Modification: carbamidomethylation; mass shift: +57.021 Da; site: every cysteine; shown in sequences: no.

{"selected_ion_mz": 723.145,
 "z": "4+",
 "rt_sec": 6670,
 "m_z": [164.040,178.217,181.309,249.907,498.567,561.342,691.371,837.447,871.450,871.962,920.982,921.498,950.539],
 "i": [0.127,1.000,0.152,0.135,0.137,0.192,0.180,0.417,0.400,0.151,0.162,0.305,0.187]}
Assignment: RIKEDEDDKTVLDLAVVLFETATLR
Reliability: 60%
Fragment annotation:
561.342 y5
837.447 y7 +FE
950.539 y8 +L
871.450 b15^2+
920.982 b16^2+ +V

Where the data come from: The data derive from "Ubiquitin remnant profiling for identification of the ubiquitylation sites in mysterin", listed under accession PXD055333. Sample source (organism): Homo sapiens. Recorded for this sample: strain: HEK293T; material: cells; genotype: mysterin RING finger and RZ finger mutant (H4014N/H4509A) overexpression; extract: K-ε-GG ubiquitin remnant peptide enrichment. For digestion, trypsin was used. Tandem mass spectra were obtained on Orbitrap Fusion Lumos by means of HCD fragmentation.